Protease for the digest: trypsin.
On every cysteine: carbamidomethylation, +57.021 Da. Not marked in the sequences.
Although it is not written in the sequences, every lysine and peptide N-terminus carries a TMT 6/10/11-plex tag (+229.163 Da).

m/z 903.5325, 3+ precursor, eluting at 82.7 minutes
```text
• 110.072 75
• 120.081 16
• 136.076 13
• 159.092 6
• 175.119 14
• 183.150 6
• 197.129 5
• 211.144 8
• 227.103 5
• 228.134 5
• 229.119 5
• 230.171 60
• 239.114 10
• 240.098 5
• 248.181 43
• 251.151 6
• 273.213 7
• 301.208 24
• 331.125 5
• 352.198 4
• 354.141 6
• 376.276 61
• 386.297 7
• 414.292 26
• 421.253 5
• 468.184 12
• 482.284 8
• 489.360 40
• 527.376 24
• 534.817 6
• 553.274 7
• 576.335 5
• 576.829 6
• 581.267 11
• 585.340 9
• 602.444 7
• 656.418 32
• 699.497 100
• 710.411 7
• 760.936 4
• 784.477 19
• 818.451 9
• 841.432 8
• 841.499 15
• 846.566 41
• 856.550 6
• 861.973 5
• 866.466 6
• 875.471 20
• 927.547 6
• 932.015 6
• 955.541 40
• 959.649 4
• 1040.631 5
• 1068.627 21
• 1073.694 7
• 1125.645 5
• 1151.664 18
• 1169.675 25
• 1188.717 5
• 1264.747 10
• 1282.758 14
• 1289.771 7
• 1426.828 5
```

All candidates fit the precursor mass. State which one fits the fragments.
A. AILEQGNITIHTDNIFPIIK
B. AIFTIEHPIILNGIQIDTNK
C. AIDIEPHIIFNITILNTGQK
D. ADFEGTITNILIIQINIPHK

A, sequence AILEQGNITIHTDNIFPIIK. Per candidate, the matched b and y ions number 25 for A, 3 for B, 3 for C and 2 for D.

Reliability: confident, 99%
Peak labels: y4 (699.50) | H immonium (110.07) | y1 (376.28) | whole tag (230.17) | y5 (846.57) | y2 (489.36) | b7 (955.54) | b4 (656.42) | b2 (414.29) | b9 (1169.68) | b3 (527.38) | b1 (301.21) | b8 (1068.63) | b14(2+) (875.47) | b5 (784.48) | b9-H2O (1151.66) | F immonium (120.08) | b6 (841.50) | b10 (1282.76) | HTDN internal (468.18) | HT internal (239.11) | b10-H2O (1264.75) | b13(2+) (818.45) | PI internal (211.14) | y3 (602.44) | y7 (1073.69) | y9 (1289.77) | a2 (386.30) | a1 (273.21) | b11(2+) (710.41) | PI-CO internal (183.15) | a7 (927.55) | HTD internal (354.14) | b15(2+) (932.02) | IH internal (251.15) | b14-H2O(2+) (866.47) | a8 (1040.63) | y8 (1188.72) | NI internal (228.13) | y10 (1426.83) | TDN internal (331.13) | TIH internal (352.20) | y6 (959.65) | b12(2+) (760.94)